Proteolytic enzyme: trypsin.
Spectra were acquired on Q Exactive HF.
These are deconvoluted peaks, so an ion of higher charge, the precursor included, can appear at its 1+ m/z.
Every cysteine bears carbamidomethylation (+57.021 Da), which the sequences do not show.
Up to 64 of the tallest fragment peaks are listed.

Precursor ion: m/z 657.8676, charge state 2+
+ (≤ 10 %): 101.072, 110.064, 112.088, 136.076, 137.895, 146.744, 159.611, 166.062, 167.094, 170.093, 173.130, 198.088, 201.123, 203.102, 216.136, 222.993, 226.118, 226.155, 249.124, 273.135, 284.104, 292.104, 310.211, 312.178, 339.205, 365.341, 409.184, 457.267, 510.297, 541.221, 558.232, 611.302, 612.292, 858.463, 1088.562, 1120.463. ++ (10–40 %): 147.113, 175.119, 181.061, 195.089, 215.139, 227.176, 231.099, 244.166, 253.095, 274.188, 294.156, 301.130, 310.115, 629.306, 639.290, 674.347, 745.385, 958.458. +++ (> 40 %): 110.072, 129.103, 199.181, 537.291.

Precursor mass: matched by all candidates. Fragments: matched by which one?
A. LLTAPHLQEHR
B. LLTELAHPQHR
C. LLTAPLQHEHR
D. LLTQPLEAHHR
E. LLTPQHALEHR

Candidate B: LLTELAHPQHR. Number of matched b and y ions: 4 for A, 9 for B, 4 for C, 4 for D and 4 for E.

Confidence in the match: secure
Peaks accounted for:
101.07  immonium Q
110.07  immonium H
112.09  immonium R-NH3
175.12  y1
199.18  a2
227.18  b2
310.21  b3-H2O
312.18  y2
457.27  b4
537.29  y4
674.35  y5
745.39  y6
858.46  y7
1088.56  y9